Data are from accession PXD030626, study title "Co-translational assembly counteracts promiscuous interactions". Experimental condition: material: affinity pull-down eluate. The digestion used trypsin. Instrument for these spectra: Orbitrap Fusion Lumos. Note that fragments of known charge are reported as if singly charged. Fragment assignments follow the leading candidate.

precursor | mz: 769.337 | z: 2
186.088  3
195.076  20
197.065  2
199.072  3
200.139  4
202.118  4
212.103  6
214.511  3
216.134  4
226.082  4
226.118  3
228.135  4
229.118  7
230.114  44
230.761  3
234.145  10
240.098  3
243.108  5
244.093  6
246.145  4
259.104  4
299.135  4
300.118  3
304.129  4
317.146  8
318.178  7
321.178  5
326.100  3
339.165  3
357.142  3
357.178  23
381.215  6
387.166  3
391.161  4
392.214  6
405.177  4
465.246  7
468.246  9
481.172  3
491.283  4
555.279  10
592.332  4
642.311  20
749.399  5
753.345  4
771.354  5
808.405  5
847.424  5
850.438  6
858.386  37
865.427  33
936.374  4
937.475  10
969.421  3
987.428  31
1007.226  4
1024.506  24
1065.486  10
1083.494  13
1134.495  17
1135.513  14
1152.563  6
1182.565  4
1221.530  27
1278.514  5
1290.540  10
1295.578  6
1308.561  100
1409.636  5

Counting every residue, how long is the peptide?
Residues: 14.

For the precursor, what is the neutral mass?
(m/z − 1.00728) × 2 = 1536.659 Da.

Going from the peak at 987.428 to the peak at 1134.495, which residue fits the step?
Peak-to-peak difference 147.067; matches phenylalanine (F), residue mass 147.068.

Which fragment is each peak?
202.118 a2 | 212.103 b2-H2O | 216.134 y2-H2O | 230.114 b2 | 234.145 y2 | 299.135 b3-H2O | 300.118 b3-NH3 | 317.146 b3 | 381.215 y3 | 468.246 y4 | 555.279 y5 | 642.311 y6 | 753.345 y7-H2O | 771.354 y7 | 858.386 y8 | 969.421 y9-H2O | 987.428 y9 | 1134.495 y10 | 1221.530 y11 | 1290.540 y12-H2O | 1308.561 y12

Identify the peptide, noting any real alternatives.
- TQSSFESESSSFSK (prob. 99%)

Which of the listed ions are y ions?
y2, y3, y4, y5, y6, y7, y8, y9, y10, y11 and y12.